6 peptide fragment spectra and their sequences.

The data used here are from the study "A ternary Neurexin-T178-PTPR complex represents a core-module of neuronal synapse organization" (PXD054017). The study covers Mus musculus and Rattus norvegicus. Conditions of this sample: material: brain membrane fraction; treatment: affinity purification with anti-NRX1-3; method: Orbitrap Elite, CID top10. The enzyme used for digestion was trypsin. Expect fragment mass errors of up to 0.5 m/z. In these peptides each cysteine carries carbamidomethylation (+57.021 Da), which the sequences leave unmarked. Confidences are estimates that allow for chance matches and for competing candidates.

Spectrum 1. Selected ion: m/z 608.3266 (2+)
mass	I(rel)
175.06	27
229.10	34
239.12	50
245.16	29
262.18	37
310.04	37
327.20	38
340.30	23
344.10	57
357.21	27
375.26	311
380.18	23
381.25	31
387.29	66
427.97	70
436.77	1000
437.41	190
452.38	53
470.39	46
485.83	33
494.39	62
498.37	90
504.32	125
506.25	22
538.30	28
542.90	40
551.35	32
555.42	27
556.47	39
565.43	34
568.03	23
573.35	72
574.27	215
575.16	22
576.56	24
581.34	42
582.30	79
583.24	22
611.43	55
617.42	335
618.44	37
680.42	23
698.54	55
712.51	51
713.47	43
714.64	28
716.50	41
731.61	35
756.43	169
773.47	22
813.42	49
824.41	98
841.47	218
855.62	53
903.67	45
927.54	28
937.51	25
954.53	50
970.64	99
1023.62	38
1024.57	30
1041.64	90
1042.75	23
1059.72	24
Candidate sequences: {"NNDVRLELSR": "99%"}
Elemental formula: C49H86N18O18 | Calculated monoisotopic mass: 1214.6367 Da | Explained intensity: 65% | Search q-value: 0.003 | Order not shown by the fragments: none
Fragment annotation: 229.10 (b2) | 245.16 (y2-NH3) | 262.18 (y2) | 327.20 (b3-NH3) | 344.10 (b3) | 375.26 (y3) | 387.29 (y6++) | 436.77 (y7++) | 504.32 (y4) | 551.35 (y9++) | 581.34 (b5-H2O) | 582.30 (b5-NH3) | 583.24 (b5-NH3 isotope) | 617.42 (y5) | 618.44 (y5 isotope) | 712.51 (b6) | 756.43 (y6-NH3) | 773.47 (y6) | 813.42 (a7) | 824.41 (b7-NH3) | 841.47 (b7) | 855.62 (y7-NH3) | 937.51 (b8-NH3) | 954.53 (b8) | 970.64 (y8-NH3) | 1023.62 (b9-H2O) | 1041.64 (b9) | 1042.75 (b9 isotope)

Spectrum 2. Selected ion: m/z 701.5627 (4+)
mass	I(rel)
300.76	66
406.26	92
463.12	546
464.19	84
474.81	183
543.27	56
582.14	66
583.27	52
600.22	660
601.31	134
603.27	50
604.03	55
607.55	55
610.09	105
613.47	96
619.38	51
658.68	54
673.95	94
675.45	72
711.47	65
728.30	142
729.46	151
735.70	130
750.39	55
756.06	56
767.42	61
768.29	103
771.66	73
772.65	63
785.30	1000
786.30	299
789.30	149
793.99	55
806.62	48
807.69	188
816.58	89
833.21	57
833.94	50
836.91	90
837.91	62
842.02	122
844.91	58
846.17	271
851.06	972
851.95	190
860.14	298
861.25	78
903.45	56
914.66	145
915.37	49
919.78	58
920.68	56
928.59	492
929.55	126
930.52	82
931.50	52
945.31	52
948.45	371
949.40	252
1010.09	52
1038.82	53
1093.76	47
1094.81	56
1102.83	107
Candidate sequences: {"SGQSSRGERHGSSSGSSSHYGQHGSGSR": "99%"}
Elemental formula: C107H167N45O45 | Calculated monoisotopic mass: 2802.2163 Da | Explained intensity: 67% | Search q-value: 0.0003 | Protein's organism: Homo sapiens | Order not shown by the fragments: S1-R6, G7-R9, H10-G15, S25-R28
Fragment annotation: 406.26 (y4) | 463.12 (y5) | 464.19 (y5 isotope) | 474.81 (y9++) | 543.27 (y10++) | 582.14 (y6-H2O) | 600.22 (y6) | 601.31 (y6 isotope) | 603.27 (b6) | 673.95 (y13++ or b20+++) | 728.30 (y7) | 729.46 (b15++) | 768.29 (y8-NH3) | 785.30 (y8) | 786.30 (y8 isotope) | 789.30 (b8 or y16++) | 816.58 (b17++) | 851.06 (b18-H2O++) | 860.14 (b18++) | 928.59 (b19++) | 945.31 (b9) | 948.45 (y9) | 949.40 (y9 isotope) | 1010.09 (b20++) | 1102.83 (b22++)

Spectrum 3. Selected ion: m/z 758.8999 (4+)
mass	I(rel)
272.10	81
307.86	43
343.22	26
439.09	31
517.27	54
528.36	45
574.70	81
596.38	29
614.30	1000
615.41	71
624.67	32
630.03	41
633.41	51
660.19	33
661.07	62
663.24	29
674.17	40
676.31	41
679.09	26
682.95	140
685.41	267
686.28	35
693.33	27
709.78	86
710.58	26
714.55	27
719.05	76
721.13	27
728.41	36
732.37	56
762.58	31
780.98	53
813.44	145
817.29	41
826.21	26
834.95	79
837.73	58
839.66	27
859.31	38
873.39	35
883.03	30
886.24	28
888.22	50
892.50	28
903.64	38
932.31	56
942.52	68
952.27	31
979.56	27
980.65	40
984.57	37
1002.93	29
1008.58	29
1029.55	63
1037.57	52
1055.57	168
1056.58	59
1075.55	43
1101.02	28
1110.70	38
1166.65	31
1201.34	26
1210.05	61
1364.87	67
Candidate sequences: {"VVAVNNIGRGPASEPVLTQTSEQAPSSAPR": "99%"}
Elemental formula: C128H214N40O45 | Calculated monoisotopic mass: 3031.5687 Da | Explained intensity: 60% | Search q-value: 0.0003 | Order not shown by the fragments: V1-R9, P11-A12, S13-E14, P15-V16, L17-T18, Q19-T20, P29-R30
Fragment annotation: 272.10 (y2) | 343.22 (y3) | 517.27 (y5) | 574.70 (b12++) | 596.38 (y6-H2O) | 614.30 (y6) | 615.41 (y6 isotope) | 682.95 (b14++) | 685.41 (y7) | 686.28 (y7 isotope) | 780.98 (b16++) | 813.44 (y8) | 834.95 (y16++) | 888.22 (b18++) | 942.52 (y9) | 980.65 (b10) | 1029.55 (y10) | 1055.57 (y21++) | 1110.70 (b22++) | 1364.87 (b14)

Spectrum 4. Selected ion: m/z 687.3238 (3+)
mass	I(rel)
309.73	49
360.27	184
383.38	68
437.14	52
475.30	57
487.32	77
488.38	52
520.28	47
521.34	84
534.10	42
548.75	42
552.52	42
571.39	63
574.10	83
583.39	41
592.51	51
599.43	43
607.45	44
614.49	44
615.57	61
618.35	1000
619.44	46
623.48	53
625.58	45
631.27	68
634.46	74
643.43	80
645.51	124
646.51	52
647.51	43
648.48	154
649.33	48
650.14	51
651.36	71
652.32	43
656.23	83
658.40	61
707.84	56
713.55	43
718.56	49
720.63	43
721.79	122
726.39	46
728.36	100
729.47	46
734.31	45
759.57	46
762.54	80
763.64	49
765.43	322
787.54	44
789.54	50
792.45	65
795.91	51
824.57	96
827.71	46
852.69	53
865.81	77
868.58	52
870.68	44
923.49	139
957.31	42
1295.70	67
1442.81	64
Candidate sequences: {"ITDFGMCKENVFPGSTTR": "90%"}
Elemental formula: C88H138N24O29S2 | Calculated monoisotopic mass: 2058.9503 Da | Explained intensity: 45% | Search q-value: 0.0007 | Protein's organism: Mus musculus | Order not shown by the fragments: I1-T2, D3-F4, G5-V11, G14-R18
Fragment annotation: 309.73 (y6++) | 360.27 (y3-NH3) | 383.38 (y7++) | 521.34 (y5) | 618.35 (y6) | 619.44 (y6 isotope) | 648.48 (b11++) | 721.79 (b12++) | 765.43 (y7) | 792.45 (y14++) | 923.49 (y16++) | 1295.70 (b11) | 1442.81 (b12)

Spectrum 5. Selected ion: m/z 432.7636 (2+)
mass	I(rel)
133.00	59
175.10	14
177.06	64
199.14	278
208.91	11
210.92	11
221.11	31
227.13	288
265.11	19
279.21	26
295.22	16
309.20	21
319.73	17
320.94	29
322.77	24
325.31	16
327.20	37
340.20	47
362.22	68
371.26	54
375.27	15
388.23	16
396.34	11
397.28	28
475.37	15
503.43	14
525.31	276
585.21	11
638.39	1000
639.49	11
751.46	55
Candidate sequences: {"ILLYSQK": "95%"}
Elemental formula: C41H69N9O11 | Calculated monoisotopic mass: 863.5117 Da | Explained intensity: 78% | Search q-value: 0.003 | Protein's organism: Rattus norvegicus | Order not shown by the fragments: S5-K7
Fragment annotation: 199.14 (a2) | 227.13 (b2) | 340.20 (b3) | 362.22 (y3) | 525.31 (y4) | 638.39 (y5) | 639.49 (y5 isotope) | 751.46 (y6)

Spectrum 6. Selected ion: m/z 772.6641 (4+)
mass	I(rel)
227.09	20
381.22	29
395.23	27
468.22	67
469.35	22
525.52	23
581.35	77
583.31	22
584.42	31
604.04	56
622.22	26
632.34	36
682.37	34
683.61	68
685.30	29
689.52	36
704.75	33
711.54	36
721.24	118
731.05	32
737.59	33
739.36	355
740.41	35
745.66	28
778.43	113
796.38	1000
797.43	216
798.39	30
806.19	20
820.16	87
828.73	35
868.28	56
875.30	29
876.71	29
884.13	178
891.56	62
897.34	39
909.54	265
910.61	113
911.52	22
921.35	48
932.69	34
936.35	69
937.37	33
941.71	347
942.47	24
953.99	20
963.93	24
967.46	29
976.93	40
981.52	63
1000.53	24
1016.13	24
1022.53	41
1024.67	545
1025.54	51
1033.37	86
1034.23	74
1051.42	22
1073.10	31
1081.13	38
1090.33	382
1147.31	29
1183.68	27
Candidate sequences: {"NLAEDRSGINLKDLVQDPSLLGGTISAYK": "99%"}
Elemental formula: C134H223N37O46 | Calculated monoisotopic mass: 3086.6248 Da | Explained intensity: 74% | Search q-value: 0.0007 | Order not shown by the fragments: N1-L11, K12-V15, P18-S19, A27-K29
Fragment annotation: 381.22 (y3) | 468.22 (y4) | 469.35 (y4 isotope) | 581.35 (y5) | 682.37 (y6) | 721.24 (b20-H2O+++ or y7-H2O) | 739.36 (y7) | 740.41 (y7 isotope) | 778.43 (y8-H2O) | 796.38 (y8) | 797.43 (y8 isotope) | 820.16 (b15++) | 884.13 (b16++) | 891.56 (y9-H2O) | 909.54 (y9) | 910.61 (y9 isotope) | 941.71 (b17++) | 1022.53 (y10) | 1024.67 (b19-H2O++) | 1033.37 (b19++) | 1090.33 (b20++) | 1183.68 (b11)